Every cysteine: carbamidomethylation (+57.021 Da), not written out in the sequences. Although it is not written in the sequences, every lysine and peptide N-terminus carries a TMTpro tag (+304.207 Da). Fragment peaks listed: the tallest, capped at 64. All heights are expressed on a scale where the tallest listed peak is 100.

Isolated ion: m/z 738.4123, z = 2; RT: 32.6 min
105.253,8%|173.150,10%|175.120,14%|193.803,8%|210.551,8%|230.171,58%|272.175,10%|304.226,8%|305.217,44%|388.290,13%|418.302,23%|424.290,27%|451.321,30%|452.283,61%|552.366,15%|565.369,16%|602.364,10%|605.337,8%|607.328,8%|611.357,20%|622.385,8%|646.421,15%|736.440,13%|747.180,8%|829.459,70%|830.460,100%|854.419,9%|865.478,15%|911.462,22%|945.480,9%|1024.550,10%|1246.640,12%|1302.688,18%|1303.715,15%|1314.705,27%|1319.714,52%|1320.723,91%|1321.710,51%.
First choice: FIGNECK - high
Mods: only the fixed ones; Precursor error: +0.1 ppm; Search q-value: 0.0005; Protein: Stalled ribosome sensor GCN1 (Gcn1, E9PVA8)
Fragment assignments:
ion	m/z
cleaved tag	305.217
a1	424.290
y1	451.321
b1	452.283
b2	565.369
y2	611.357
b3	622.385
b4	736.440
y4	854.419
b5	865.478
y5	911.462
y6	1024.550

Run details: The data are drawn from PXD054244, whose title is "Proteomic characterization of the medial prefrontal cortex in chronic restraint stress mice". Derived from Mus musculus. Protease for the digest: trypsin. Data were collected on Orbitrap Fusion Lumos.